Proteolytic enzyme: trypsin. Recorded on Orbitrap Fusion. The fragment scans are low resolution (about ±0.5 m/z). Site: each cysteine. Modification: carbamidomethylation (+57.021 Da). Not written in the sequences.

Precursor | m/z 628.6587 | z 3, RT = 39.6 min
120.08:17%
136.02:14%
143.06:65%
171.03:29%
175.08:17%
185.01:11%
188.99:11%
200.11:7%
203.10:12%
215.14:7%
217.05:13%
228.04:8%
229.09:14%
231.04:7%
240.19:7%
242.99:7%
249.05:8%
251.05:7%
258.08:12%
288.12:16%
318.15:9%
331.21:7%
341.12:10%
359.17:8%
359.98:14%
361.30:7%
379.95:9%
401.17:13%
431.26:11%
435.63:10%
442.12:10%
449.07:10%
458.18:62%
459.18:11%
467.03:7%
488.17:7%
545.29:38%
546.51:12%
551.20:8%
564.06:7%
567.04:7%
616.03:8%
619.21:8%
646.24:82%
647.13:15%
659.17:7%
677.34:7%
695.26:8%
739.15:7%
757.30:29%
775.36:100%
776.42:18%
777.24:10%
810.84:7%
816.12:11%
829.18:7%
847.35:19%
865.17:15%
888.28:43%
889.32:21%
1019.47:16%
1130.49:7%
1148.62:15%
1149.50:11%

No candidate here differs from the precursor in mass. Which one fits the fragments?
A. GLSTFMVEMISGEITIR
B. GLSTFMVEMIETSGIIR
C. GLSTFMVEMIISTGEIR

B, which is GLSTFMVEMIETSGIIR. Tally of matched b and y ions: 10 for A, 14 for B and 11 for C.

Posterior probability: 99%
Identified fragments:
120.08  Imm-F
143.06  a2
171.03  b2
175.08  y1
240.19  b3-H2O
258.08  b3
288.12  y2
331.21  a4
341.12  b4-H2O
359.17  b4
401.17  y3
458.18  y4
459.18  y4 iso1
488.17  b5-H2O
545.29  y5
619.21  b6-H2O
646.24  y6
647.13  y6 iso1
757.30  y7-H2O
775.36  y7
776.42  y7 iso1
847.35  b8-H2O
888.28  y8
889.32  y8 iso1
1019.47  y9
1130.49  y10-H2O
1148.62  y10
1149.50  y10 iso1